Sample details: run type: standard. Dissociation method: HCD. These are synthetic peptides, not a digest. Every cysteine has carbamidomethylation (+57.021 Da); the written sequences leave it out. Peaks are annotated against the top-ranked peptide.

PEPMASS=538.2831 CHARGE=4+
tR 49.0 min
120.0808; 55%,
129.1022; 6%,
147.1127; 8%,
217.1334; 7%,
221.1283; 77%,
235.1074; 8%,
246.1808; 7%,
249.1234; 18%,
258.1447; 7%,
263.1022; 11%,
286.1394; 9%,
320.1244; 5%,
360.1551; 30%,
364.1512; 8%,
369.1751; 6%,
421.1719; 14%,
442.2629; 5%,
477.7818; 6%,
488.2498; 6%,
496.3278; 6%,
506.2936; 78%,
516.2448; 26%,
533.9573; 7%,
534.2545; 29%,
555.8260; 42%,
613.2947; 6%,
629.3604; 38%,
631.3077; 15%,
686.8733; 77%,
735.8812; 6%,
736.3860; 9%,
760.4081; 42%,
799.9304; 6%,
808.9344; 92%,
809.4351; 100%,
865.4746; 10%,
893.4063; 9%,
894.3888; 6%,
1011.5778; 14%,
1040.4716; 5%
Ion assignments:
120.0808,immonium F
129.1022,y1-18
147.1127,y1
221.1283,a2
235.1074,internal FD-28
246.1808,y2
249.1234,b2
263.1022,internal FD
286.1394,internal DGL
320.1244,internal FDG
360.1551,internal PFD
364.1512,b3
421.1719,b4
442.2629,y7(2+)
477.7818,y8(2+)
496.3278,y4
506.2936,y9(2+)
516.2448,b5-18
534.2545,b5
555.8260,y10(2+)
613.2947,b6-18
629.3604,y11(2+)
631.3077,b6
686.8733,y12(2+)
760.4081,y13(2+)
799.9304,y14-18(2+)
808.9344,y14(2+)
809.4351,y14(2+) isotope
865.4746,y15(2+)
893.4063,b8
1011.5778,y9
1040.4716,b9
Match: TFDGLPFDFVGACKVHLVK
Posterior probability: 99%
Close rivals: nothing close
Monoisotopic mass: 2149.1030 Da | Mass error: +0.1 ppm | Explained intensity: 94% | Order taken from the database: T1-F2, C13-V15, H16-L17